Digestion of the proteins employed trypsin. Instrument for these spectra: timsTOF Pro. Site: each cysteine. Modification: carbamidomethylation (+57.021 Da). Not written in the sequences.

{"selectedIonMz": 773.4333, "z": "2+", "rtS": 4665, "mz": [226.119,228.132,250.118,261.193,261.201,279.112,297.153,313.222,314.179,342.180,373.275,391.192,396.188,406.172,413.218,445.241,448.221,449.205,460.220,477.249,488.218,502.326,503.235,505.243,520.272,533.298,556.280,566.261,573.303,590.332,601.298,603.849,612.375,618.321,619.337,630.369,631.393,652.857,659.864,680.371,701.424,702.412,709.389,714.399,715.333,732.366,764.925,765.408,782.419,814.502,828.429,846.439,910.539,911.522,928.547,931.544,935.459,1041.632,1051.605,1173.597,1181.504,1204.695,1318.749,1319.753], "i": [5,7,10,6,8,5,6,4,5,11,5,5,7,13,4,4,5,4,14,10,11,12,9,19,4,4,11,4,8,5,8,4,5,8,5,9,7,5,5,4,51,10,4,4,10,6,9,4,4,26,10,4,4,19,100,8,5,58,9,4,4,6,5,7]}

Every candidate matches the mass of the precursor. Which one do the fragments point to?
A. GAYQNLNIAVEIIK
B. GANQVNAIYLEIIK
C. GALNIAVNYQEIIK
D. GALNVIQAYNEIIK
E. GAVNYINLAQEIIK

It's E: GAVNYINLAQEIIK. Matched b and y fragment ions: 3 for A, 3 for B, 4 for C, 4 for D and 15 for E.

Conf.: almost certain
Assignments: y8 = 928.547; y9 = 1041.632; y6 = 701.424; y7 = 814.502; b5 = 505.243; y8-NH3 = 911.522; y4 = 502.326; b4 = 342.180; b5-NH3 = 488.218; a5 = 477.249; b8-NH3 = 828.429; b7-NH3 = 715.333; precursor-NH3++ = 764.925; b6-NH3 = 601.298; b6 = 618.321; b3 = 228.132; y11 iso1 = 1319.753; y10 = 1204.695; b7 = 732.366; y3 = 373.275; a6 = 590.332; y11++ = 659.864; y11 = 1318.749; int AVNY = 448.221; y5-H2O = 612.375; b11 = 1173.597; y8-H2O = 910.539